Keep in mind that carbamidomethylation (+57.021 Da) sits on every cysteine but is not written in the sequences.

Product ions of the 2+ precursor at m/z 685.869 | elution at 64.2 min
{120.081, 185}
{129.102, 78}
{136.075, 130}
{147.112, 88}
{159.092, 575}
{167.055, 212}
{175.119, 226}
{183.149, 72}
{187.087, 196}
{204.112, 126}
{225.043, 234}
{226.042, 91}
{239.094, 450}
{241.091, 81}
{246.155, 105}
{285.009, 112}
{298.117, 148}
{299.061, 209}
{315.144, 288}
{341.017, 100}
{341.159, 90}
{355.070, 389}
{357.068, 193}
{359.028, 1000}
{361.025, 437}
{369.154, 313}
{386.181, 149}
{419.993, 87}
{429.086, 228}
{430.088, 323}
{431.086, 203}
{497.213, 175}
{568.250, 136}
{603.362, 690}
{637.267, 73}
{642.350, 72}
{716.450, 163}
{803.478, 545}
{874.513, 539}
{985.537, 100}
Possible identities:
  [-17.0265]-QAWQASLPLFAR: 99%
Mods: cyclisation to pyroglutamate on the N-terminus; Formula: C65H95N17O16; Monoisotopic mass: 1369.7143 Da; Bonds covered: 7 of 11; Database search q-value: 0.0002; Neutral mass: 1369.723 Da
Fragment ions:
  175.119 y1
  246.155 y2
  603.362 y5
  716.450 y6
  803.478 y7
  874.513 y8
  369.154 b3
  497.213 b4
  568.250 b5
  985.537 y9-NH3
  637.267 b6-H2O
  341.159 a3
  315.144 internal WQ
  386.181 internal AWQ
  120.081 immonium F
  159.092 immonium W

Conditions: For digestion, trypsin was used. Spectra were recorded on Q Exactive using HCD fragmentation.